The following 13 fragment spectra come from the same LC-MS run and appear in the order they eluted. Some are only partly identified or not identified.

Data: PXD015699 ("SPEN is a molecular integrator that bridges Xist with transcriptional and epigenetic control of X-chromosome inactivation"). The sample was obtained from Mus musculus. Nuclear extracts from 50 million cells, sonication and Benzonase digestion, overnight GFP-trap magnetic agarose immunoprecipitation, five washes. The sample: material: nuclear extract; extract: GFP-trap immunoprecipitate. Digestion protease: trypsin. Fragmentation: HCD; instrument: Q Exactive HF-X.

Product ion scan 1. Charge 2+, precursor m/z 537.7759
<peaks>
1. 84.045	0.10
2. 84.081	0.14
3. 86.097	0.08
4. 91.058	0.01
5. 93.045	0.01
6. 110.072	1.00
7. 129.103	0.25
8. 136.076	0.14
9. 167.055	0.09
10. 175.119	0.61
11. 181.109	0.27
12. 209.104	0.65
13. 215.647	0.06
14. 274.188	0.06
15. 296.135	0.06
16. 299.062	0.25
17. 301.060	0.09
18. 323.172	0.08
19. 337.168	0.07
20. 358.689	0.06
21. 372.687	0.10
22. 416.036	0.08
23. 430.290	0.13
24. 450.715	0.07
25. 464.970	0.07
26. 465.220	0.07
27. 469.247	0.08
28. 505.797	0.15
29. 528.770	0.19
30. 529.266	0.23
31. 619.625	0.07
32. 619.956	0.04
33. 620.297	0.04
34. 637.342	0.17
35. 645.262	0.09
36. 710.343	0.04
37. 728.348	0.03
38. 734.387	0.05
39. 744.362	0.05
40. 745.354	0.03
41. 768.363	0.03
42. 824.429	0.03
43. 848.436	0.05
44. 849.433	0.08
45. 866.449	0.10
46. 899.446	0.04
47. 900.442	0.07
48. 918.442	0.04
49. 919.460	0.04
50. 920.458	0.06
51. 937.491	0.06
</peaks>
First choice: HASFSDVRR
Posterior probability: 98%
Formula: C45H71N17O14
Precursor mass error: +0.6 ppm
Annotation: 175.119 -> y1 +R, 430.290 -> y3 +VR, 866.449 -> y7, 937.491 -> y8 +A, 469.247 -> y8(2+), 209.104 -> b2 +HA, 296.135 -> b3 +S, 645.262 -> b6 +FSD, 900.442 -> b8 +VR, 450.715 -> b8(2+), 848.436 -> y7-H2O, 849.433 -> y7-NH3, 920.458 -> y8-NH3, 181.109 -> a2, 528.770 -> precursor-H2O(2+), 529.266 -> precursor-NH3(2+), 110.072 -> Imm-H

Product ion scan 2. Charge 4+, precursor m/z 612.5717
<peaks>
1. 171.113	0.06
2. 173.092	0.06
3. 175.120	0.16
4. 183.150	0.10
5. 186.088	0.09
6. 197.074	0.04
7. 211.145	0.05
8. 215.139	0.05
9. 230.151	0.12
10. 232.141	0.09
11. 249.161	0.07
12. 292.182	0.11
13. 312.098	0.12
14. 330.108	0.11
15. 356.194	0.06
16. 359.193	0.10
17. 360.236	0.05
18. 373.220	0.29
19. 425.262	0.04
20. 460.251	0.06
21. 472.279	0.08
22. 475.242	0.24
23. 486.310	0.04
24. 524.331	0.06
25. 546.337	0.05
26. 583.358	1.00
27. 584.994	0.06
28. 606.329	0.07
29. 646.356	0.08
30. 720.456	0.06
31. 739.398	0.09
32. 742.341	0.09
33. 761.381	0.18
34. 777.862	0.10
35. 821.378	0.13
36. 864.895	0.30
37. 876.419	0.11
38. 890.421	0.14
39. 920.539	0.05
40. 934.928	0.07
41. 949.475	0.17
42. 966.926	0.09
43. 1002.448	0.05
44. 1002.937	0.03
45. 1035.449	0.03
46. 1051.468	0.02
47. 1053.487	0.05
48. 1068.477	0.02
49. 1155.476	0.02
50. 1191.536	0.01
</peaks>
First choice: TKEIGQQGQENADKSHIPLPTR
Posterior probability: 90%
Formula: C103H171N33O36
Precursor mass error: +0.5 ppm
Annotation: 175.120 -> y1 +R, 373.220 -> y3 +PT, 486.310 -> y4 +L, 583.358 -> y5 +P, 292.182 -> y5(2+), 920.539 -> y8 +SHI, 739.398 -> y13(2+), 230.151 -> b2 +TK, 359.193 -> b3 +E, 472.279 -> b4 +I, 876.419 -> b16(2+), 356.194 -> y3-NH3, 171.113 -> int IG, 183.150 -> int IP-CO, 186.088 -> int GQ, 211.145 -> int IP

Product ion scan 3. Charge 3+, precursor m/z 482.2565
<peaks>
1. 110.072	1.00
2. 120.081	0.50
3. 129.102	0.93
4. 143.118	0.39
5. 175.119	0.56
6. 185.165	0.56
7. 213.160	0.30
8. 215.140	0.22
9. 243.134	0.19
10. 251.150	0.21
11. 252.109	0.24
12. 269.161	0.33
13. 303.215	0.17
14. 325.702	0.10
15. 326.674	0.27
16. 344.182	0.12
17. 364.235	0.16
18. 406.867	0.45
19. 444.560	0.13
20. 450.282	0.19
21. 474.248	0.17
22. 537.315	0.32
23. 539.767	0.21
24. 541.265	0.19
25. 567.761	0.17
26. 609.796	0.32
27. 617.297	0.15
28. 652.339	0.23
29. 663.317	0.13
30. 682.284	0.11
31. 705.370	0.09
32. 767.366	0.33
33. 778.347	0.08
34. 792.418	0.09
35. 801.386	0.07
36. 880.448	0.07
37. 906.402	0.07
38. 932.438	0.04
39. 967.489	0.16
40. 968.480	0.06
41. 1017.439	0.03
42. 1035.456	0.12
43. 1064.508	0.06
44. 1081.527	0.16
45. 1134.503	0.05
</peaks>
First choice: ILHNSLDDSFKR
Posterior probability: 99%
Formula: C63H101N19O20
Precursor mass error: +0.4 ppm
Annotation: 175.119 -> y1 +R, 303.215 -> y2 +K, 450.282 -> y3 +F, 537.315 -> y4 +S, 269.161 -> y4(2+), 652.339 -> y5 +D, 326.674 -> y5(2+), 767.366 -> y6 +D, 880.448 -> y7 +L, 967.489 -> y8 +S, 1081.527 -> y9 +N, 541.265 -> y9(2+), 609.796 -> y10(2+) +H, 406.867 -> y10(3+), 444.560 -> y11(3+) +L, 364.235 -> b3 +ILH, 1064.508 -> y9-NH3, 251.150 -> int LH, 252.109 -> int HN, 110.072 -> Imm-H, 120.081 -> Imm-F

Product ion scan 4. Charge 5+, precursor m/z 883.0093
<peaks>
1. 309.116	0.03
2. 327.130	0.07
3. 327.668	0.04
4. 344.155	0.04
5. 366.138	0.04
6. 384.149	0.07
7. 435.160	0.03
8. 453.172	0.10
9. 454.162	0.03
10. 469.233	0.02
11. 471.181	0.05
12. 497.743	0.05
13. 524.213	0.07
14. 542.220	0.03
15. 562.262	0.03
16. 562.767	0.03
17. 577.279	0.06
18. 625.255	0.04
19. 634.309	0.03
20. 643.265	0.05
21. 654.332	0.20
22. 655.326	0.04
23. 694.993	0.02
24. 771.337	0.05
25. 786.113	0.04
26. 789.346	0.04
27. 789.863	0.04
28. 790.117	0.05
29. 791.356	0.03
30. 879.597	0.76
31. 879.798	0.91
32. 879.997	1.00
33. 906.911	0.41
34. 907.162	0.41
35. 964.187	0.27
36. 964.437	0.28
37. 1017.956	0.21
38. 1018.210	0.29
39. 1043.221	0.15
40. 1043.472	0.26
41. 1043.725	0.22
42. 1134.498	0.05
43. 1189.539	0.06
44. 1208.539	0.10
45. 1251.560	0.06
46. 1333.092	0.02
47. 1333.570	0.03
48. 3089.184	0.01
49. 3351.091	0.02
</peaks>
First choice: QNTGSATQGPAYHGVNRTDEMLHTDQRANHEGPWPSHGTR
Posterior probability: 60%
Next best: something unlisted 40%
Annotation: 654.332 -> y6, 327.668 -> y6(2+), 469.233 -> y8(2+) +PW, 497.743 -> y9(2+) +G, 562.262 -> y10(2+) +E, 577.279 -> y15(3+), 694.993 -> y18(3+) +HTD, 1189.539 -> y31(3+), 1208.539 -> y32(3+) +G, 344.155 -> b3 +QNT, 964.437 -> y17-H2O(2+), 327.130 -> b3-NH3, 384.149 -> b4-NH3, 471.181 -> b5-NH3, 542.220 -> b6-NH3, 643.265 -> b7-NH3, 771.337 -> b8-NH3, 1333.092 -> b25-NH3(2+), 879.597 -> precursor-NH3(5+), 562.767 -> y10(2+) iso1, 879.798 -> precursor-NH3(5+) iso1, 879.997 -> precursor-NH3(5+) iso2

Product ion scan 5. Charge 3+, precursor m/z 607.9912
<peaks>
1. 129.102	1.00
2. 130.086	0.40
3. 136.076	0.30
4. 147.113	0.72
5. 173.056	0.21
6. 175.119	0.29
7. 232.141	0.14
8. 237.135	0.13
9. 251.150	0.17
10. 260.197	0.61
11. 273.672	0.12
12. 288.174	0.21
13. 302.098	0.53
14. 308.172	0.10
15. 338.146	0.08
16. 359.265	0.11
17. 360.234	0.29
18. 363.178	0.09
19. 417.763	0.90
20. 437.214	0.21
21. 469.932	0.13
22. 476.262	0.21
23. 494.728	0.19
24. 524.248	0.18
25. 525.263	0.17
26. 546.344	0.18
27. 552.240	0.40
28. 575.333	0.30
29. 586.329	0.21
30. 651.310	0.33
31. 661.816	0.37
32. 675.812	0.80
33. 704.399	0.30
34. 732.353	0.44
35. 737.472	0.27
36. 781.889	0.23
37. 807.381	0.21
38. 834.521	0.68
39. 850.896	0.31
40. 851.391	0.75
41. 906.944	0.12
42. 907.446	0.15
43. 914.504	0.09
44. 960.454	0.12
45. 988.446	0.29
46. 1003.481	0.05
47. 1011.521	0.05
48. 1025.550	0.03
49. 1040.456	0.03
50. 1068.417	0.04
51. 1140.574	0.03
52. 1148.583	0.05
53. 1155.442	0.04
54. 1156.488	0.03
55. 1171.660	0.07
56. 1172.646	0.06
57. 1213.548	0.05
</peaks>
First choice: DGELHVAEHPAGHLVLK
Posterior probability: 99%
Formula: C81H128N24O24
Precursor mass error: -0.9 ppm
Annotation: 147.113 -> y1 +K, 260.197 -> y2 +L, 359.265 -> y3 +V, 737.472 -> y7, 834.521 -> y8 +P, 417.763 -> y8(2+), 1171.660 -> y11 +AEH, 586.329 -> y11(2+), 704.399 -> y13(2+) +HV, 173.056 -> b2 +DG, 302.098 -> b3 +E, 552.240 -> b5 +LH, 651.310 -> b6 +V, 851.391 -> b8 +AE, 988.446 -> b9 +H, 494.728 -> b9(2+), 1213.548 -> b12 +PAG, 675.812 -> b13(2+) +H, 732.353 -> b14(2+) +L, 781.889 -> b15(2+) +V, 129.102 -> y1-H2O, 130.086 -> y1-NH3, 524.248 -> a5, 960.454 -> a9, 237.135 -> int HV, 251.150 -> int LH, 308.172 -> int HVA, 338.146 -> int AEH, 363.178 -> int HPAG, 437.214 -> int GELH, 476.262 -> int PAGHL, 575.333 -> int PAGHLV

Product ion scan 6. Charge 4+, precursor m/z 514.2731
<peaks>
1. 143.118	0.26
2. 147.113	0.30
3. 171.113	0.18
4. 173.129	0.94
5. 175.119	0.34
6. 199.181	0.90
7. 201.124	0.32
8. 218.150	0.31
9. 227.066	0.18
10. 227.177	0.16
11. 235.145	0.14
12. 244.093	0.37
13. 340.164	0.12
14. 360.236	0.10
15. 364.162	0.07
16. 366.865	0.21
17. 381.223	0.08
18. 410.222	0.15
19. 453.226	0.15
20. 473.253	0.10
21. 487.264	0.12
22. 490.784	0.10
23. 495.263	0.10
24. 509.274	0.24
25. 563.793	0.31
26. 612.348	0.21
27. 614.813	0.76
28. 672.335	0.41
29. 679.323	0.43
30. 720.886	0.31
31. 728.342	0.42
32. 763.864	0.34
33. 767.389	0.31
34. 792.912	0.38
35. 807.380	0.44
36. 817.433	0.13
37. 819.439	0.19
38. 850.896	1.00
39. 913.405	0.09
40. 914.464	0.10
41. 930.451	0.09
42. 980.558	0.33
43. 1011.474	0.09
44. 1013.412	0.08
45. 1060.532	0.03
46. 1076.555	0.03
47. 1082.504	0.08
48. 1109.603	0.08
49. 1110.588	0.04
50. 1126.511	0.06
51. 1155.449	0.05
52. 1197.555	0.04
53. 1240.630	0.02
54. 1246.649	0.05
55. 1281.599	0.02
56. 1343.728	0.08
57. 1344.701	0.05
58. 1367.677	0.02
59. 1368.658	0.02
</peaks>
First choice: LIDQSGPPHEPKFVYQAK
Posterior probability: 99%
Formula: C95H144N24O27
Precursor mass error: +0.0 ppm
Annotation: 147.113 -> y1 +K, 218.150 -> y2 +A, 509.274 -> y4 +YQ, 980.558 -> y8, 490.784 -> y8(2+), 1109.603 -> y9 +E, 1246.649 -> y10 +H, 1343.728 -> y11 +P, 720.886 -> y12(2+) +P, 792.912 -> y14(2+) +SG, 914.464 -> y16(2+) +DQ, 227.177 -> b2 +LI, 201.124 -> y2-NH3, 199.181 -> a2, 364.162 -> int PHE

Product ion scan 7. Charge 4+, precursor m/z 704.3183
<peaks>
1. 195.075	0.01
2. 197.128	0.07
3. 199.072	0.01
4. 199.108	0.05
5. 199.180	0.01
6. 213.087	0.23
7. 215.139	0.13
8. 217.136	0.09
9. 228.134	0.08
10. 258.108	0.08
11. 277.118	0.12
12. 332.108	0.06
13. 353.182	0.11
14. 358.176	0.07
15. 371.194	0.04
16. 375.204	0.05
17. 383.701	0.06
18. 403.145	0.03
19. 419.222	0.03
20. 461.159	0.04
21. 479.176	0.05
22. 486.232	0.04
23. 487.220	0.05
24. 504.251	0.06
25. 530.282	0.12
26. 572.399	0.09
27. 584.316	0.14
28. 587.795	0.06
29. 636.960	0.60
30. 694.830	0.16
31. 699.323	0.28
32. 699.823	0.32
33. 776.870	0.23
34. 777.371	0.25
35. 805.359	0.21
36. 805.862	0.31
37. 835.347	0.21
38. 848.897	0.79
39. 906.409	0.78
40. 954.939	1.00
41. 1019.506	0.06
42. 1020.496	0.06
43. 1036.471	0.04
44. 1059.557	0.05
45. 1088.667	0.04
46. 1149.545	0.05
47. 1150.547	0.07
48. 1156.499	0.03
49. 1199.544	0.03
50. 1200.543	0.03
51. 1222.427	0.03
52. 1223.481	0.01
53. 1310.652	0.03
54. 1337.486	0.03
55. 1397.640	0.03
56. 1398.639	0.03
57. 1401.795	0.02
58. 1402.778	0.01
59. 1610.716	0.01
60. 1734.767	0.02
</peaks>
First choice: QVFESDEAPDGSSYQDEQDDLKRR
Posterior probability: 90%
Formula: C116H176N34O48
Precursor mass error: +2.3 ppm
Annotation: 572.399 -> y4, 1059.557 -> y8, 530.282 -> y8(2+), 587.795 -> y9(2+) +D, 776.870 -> y12(2+) +SYQ, 848.897 -> y14(2+) +GS, 906.409 -> y15(2+) +D, 954.939 -> y16(2+) +P, 636.960 -> y16(3+), 228.134 -> b2 +QV, 375.204 -> b3 +F, 504.251 -> b4 +E, 835.347 -> b7 +SDE, 358.176 -> b3-NH3, 486.232 -> b4-H2O, 487.220 -> b4-NH3, 213.087 -> int PD, 258.108 -> int EQ, 277.118 -> int FE, 332.108 -> int ESD, 403.145 -> int SDEA, 479.176 -> int FESD, 777.371 -> y12(2+) iso1

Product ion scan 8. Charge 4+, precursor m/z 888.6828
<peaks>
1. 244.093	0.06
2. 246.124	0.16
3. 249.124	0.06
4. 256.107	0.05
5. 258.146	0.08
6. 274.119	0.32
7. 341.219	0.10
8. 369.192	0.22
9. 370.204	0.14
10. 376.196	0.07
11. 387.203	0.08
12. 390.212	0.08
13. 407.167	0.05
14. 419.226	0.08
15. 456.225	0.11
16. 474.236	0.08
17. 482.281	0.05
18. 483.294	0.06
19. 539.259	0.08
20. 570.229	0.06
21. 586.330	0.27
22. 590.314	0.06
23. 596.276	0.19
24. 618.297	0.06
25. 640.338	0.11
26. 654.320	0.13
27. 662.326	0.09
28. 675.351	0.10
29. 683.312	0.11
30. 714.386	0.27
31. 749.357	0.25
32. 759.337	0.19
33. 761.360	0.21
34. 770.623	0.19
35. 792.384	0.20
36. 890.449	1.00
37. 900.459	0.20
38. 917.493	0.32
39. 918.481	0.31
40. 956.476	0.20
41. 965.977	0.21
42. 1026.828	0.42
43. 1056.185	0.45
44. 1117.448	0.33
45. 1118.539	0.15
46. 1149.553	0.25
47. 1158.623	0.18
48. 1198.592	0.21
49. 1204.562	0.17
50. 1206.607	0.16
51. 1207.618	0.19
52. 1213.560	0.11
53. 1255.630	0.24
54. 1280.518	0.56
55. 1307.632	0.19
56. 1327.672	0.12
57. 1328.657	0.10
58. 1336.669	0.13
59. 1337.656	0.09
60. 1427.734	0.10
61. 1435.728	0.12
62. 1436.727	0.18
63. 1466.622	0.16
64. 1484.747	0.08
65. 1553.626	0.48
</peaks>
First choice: LSWSPDGHYLVSAHAMNNSGPTAQIIEREGWK
Posterior probability: 90%
Formula: C157H235N45O48S
Precursor mass error: -0.9 ppm
Annotation: 390.212 -> y3 +GWK, 675.351 -> y5 +RE, 917.493 -> y7 +IE, 1158.623 -> y9 +QI, 714.386 -> y12(2+) +PTA, 900.459 -> y16(2+), 965.977 -> y17(2+) +M, 1198.592 -> y22(2+), 1336.669 -> y24(2+) +YL, 1026.828 -> y28(3+), 387.203 -> b3 +LSW, 474.236 -> b4 +S, 1255.630 -> b11, 1327.672 -> y24-H2O(2+), 369.192 -> b3-H2O, 456.225 -> b4-H2O, 258.146 -> int VSA, 407.167 -> int PDGH, 570.229 -> int PDGHY, 683.312 -> int PDGHYL

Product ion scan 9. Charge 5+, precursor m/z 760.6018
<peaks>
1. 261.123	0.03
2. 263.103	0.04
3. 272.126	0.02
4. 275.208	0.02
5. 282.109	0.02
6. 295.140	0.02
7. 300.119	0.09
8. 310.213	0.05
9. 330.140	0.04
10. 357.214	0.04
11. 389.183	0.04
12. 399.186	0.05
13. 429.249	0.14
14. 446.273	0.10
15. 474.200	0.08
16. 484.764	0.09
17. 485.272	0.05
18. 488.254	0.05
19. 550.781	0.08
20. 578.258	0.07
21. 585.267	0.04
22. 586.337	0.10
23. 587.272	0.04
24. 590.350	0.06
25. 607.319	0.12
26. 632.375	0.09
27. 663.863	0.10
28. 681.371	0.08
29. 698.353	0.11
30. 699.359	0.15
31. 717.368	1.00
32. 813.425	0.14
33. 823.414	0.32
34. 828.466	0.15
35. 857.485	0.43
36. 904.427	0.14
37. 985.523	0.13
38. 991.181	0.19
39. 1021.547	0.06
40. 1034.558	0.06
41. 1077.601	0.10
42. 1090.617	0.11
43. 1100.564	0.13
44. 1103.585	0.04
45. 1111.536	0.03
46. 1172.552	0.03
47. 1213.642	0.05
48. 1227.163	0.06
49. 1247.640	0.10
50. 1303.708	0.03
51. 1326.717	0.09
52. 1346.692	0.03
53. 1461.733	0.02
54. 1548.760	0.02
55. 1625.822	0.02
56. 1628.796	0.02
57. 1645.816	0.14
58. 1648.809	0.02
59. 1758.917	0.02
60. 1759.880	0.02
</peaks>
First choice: IKDMLNIPSSASHSLHPVLLPSDVFDQPQSVGNKK
Posterior probability: 90%
Formula: C168H272N46O52S
Precursor mass error: -1.3 ppm
Annotation: 275.208 -> y2 +KK, 446.273 -> y4 +GN, 632.375 -> y6 +SV, 857.485 -> y8 +PQ, 429.249 -> y8(2+), 1100.564 -> y10 +DQ, 1247.640 -> y11 +F, 1461.733 -> y13 +DV, 1548.760 -> y14 +S, 1645.816 -> y15 +P, 823.414 -> y15(2+), 1758.917 -> y16 +L, 1034.558 -> y19(2+) +PVL, 991.181 -> y28(3+), 357.214 -> b3 +IKD, 488.254 -> b4 +M, 828.466 -> b7 +LNI, 1077.601 -> b20(2+), 484.764 -> y9-NH3(2+), 1628.796 -> y15-NH3, 698.353 -> b6-NH3, 263.103 -> int FD, 272.126 -> int PSS, 282.109 -> int PSD-H2O, 300.119 -> int PSD, 310.213 -> int PVL, 399.186 -> int PSDV, 474.200 -> int DMLN

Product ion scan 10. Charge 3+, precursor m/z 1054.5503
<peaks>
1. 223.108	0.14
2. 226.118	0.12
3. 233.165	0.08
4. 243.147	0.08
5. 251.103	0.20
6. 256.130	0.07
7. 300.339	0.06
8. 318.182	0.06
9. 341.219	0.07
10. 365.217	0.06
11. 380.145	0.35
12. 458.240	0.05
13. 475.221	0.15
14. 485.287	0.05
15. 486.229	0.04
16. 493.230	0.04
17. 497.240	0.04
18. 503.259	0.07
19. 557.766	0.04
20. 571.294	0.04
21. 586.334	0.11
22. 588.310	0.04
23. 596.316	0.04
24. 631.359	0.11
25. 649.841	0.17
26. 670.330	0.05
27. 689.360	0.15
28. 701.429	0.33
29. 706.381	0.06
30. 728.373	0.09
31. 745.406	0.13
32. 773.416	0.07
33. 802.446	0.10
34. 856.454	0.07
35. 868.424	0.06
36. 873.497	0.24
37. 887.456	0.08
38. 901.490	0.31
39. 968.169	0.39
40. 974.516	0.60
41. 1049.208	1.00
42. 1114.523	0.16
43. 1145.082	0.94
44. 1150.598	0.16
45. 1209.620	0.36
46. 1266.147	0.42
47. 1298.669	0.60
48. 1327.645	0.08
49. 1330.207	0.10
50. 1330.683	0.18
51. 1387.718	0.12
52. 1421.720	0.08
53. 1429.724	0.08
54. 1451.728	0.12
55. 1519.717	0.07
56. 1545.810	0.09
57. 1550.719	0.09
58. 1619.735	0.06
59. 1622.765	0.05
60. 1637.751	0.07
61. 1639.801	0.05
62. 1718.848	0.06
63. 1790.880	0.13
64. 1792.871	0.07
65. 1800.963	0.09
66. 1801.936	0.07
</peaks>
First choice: IFGANKNKPEDYQGGRTGEAIVDAALSALR
Posterior probability: 60%
Next best: something unlisted 40%
Annotation: 701.429 -> y7, 974.516 -> y19(2+), 1145.082 -> y22(2+) +PED, 1266.147 -> y24(2+) +NK, 1330.207 -> y25(2+) +K, 318.182 -> b3 +IFG, 503.259 -> b5 +AN, 631.359 -> b6 +K, 745.406 -> b7 +N, 873.497 -> b8 +K, 243.147 -> b2-H2O, 486.229 -> b5-NH3, 728.373 -> b7-NH3, 856.454 -> b8-NH3, 233.165 -> a2, 485.287 -> int NKNK

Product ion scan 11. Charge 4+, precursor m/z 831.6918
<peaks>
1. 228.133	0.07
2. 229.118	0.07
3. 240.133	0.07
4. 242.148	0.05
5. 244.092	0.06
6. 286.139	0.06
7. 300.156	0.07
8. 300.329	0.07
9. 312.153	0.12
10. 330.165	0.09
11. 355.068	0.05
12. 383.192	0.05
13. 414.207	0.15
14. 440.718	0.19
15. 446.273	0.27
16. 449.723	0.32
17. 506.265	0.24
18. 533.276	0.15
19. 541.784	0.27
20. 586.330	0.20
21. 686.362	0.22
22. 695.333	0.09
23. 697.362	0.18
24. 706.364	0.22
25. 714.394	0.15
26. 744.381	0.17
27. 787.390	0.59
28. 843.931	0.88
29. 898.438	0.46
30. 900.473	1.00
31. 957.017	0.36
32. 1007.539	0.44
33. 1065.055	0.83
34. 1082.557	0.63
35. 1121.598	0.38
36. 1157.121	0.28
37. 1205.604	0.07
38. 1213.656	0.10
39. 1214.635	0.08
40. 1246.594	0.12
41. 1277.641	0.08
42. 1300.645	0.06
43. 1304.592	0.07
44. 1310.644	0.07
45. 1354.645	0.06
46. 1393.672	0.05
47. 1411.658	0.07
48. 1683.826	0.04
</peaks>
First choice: QVERANEALAIDTLLISDELFRHQDVATR
Posterior probability: 90%
Formula: C143H235N43O48
Precursor mass error: +3.3 ppm
Annotation: 446.273 -> y4, 686.362 -> y11(2+), 787.390 -> y13(2+) +SD, 843.931 -> y14(2+) +I, 900.473 -> y15(2+) +L, 957.017 -> y16(2+) +L, 1007.539 -> y17(2+) +T, 1065.055 -> y18(2+) +D, 1121.598 -> y19(2+) +I, 1157.121 -> y20(2+) +A, 1213.656 -> y21(2+) +L, 228.133 -> b2 +QV, 414.207 -> b7(2+), 898.438 -> b8 +A, 449.723 -> b8(2+), 506.265 -> b9(2+) +L, 1082.557 -> b10 +A, 541.784 -> b10(2+), 706.364 -> b13(2+) +IDT, 440.718 -> b8-H2O(2+), 533.276 -> b10-NH3(2+), 697.362 -> b13-H2O(2+), 229.118 -> int VE, 244.092 -> int NE, 286.139 -> int DVA, 300.156 -> int AID, 312.153 -> int IDT-H2O, 330.165 -> int IDT

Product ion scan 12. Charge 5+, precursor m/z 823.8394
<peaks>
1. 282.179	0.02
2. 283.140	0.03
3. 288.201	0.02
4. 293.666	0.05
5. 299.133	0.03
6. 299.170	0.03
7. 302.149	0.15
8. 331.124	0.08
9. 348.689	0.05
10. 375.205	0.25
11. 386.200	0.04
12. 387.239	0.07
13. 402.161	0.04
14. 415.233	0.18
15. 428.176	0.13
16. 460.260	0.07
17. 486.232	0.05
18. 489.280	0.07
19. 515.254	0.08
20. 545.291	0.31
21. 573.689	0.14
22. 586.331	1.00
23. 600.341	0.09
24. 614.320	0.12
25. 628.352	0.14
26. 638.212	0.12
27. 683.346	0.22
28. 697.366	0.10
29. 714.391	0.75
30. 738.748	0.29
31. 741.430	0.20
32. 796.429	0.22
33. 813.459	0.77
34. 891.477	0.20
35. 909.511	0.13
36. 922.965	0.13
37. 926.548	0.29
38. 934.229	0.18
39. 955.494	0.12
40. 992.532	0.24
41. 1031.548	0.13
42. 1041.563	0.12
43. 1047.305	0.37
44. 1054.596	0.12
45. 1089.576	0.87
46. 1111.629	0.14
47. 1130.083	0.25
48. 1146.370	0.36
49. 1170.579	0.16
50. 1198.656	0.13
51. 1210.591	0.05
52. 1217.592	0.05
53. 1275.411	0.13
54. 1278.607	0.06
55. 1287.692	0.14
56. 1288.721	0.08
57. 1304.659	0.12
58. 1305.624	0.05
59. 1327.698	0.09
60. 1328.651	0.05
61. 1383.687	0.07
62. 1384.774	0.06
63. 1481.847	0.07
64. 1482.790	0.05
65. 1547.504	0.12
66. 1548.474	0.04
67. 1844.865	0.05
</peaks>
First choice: SQTEQTQPLSLSLKPDPLAHLSMMPPPPALLLAEAAHGK
Posterior probability: 60%
Next best: something unlisted 40%
Annotation: 683.346 -> y7, 796.429 -> y8 +L, 909.511 -> y9 +L, 1384.774 -> y14, 1481.847 -> y15 +P, 741.430 -> y15(2+), 1287.692 -> y25(2+), 1304.659 -> b37(3+), 299.133 -> b3-H2O, 428.176 -> b4-H2O

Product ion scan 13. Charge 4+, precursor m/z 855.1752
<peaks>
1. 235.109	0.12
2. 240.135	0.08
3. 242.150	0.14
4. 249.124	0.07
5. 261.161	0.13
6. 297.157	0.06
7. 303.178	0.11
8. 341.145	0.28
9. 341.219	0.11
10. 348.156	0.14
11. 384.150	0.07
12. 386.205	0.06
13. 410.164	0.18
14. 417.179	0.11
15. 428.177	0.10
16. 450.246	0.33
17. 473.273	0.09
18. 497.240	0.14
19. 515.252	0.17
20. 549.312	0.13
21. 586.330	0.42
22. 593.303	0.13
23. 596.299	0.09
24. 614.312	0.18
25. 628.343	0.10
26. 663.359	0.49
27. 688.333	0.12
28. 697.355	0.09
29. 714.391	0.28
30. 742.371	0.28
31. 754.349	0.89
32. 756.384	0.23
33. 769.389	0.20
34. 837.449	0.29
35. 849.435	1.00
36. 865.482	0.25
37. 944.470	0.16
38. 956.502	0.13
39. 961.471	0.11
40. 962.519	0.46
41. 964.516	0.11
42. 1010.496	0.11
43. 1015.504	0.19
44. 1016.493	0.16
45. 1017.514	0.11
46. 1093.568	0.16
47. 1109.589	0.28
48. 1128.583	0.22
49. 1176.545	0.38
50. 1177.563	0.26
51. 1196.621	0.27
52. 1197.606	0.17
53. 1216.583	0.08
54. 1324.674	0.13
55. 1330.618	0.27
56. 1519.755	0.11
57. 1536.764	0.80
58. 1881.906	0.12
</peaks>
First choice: [Acetyl]-AAYSYRPGPGGGPGPAAGAALPDQSFLWNVFQR
Posterior probability: 90%
Formula: C157H225N43O44
Precursor mass error: +0.8 ppm
Annotation: 303.178 -> y2 +QR, 450.246 -> y3 +F, 549.312 -> y4 +V, 663.359 -> y5 +N, 849.435 -> y6 +W, 962.519 -> y7 +L, 1109.589 -> y8 +F, 1196.621 -> y9 +S, 1324.674 -> y10 +Q, 1536.764 -> y12 +PD, 348.156 -> b3 +[Acetyl]-AAY, 754.349 -> b6 +SYR, 1176.545 -> b12, 1330.618 -> b14 +PG, 1881.906 -> b21, 417.179 -> b4-H2O, 235.109 -> int AY, 240.135 -> int PAA, 261.161 -> int FL, 297.157 -> int GPAA, 341.145 -> int PDQ, 428.177 -> int PDQS, 688.333 -> int PDQSFL